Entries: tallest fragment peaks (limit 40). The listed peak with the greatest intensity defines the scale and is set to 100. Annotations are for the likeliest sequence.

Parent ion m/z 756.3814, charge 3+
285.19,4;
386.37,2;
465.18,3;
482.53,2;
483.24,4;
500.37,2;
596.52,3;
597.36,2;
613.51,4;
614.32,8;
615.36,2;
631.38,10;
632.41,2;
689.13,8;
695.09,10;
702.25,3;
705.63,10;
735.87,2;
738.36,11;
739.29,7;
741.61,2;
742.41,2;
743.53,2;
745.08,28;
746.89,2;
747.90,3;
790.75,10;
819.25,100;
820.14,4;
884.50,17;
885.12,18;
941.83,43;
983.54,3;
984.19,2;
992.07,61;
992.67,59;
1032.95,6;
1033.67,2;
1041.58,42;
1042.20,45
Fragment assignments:
- 705.63: y13^2
- 790.75: y15^2
- 819.25: y16^2
- 884.50: y17^2
- 941.83: y18^2
- 992.07: y19^2
- 1041.58: y20^2
- 695.09: y20^3
- 285.19: b3
- 631.38: b6
- 614.32: b6-NH3
- 742.41: b8-NH3
- 689.13: y20-H2O^3 or y20-NH3^3
- 615.36: b6-NH3+i
- 632.41: b6+i
Top candidate: GQVTNMGAVNVMTGVYTGRSPK (prob. 0.90)
Theoretical neutral mass: 2266.1198 Da
Error: +1.1 ppm
Intensity explained: 60%
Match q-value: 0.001
From protein: Phosphoenolpyruvate carboxykinase (ATP) (pckA, Q8A414)
Location: 41-62
Taxon: Bacteroides thetaiotaomicron
Residues the ladder does not order: G1-Q2, A8-V9, N10-K22

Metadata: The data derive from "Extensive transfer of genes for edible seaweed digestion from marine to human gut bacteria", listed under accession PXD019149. The sample under study is from Bacteroides thetaiotaomicron. Protease used: trypsin. Tandem mass spectra were obtained on LTQ Orbitrap Classic. Fragment masses are of low resolution, good to about 0.5 m/z.